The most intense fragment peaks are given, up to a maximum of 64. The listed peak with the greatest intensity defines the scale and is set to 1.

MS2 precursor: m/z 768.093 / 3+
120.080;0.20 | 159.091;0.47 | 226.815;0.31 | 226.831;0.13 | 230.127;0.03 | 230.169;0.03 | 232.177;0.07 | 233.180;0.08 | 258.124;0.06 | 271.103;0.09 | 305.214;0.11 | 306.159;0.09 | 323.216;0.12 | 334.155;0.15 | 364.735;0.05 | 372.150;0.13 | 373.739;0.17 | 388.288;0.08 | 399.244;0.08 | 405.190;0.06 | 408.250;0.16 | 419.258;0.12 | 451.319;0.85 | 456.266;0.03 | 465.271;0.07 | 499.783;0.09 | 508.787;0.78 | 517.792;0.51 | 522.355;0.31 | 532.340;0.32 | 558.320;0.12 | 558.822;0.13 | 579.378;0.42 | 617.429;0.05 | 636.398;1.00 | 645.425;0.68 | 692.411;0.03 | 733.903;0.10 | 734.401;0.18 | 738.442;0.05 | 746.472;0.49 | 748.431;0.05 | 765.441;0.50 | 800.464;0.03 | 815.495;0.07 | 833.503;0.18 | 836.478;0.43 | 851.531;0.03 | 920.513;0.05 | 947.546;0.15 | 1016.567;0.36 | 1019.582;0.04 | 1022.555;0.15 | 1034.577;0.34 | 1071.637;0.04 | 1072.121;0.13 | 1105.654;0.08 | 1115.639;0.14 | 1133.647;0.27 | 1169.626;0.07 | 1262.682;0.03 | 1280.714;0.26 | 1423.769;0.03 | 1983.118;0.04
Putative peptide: (+304.21)-NLLTSNSVFWAEGGAK(+304.21)
Match probability: 0.99
Other candidates: none close
Elemental formula: C92[13C]14H166N22[15N]4O30 | Explained intensity: 67% | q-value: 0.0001 | Order not fixed by the main ion series: none
Peak labels:
120.080,F immonium
159.091,W immonium
230.127,WA-CO internal
258.124,WA internal
305.214,whole tag
306.159,FW-CO internal
334.155,FW internal
405.190,FWA internal
419.258,b1
451.319,y1
522.355,y2
532.340,b2
579.378,y3
617.429,a3
636.398,y4
645.425,b3
746.472,b4
765.441,y5
815.495,b5-H2O
833.503,b5
836.478,y6
947.546,b6
1016.567,b7-H2O
1022.555,y7
1034.577,b7
1105.654,a8
1115.639,b8-H2O
1133.647,b8
1169.626,y8
1280.714,b9

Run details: Proteolytic enzyme: trypsin. Instrument used: Orbitrap Fusion Lumos.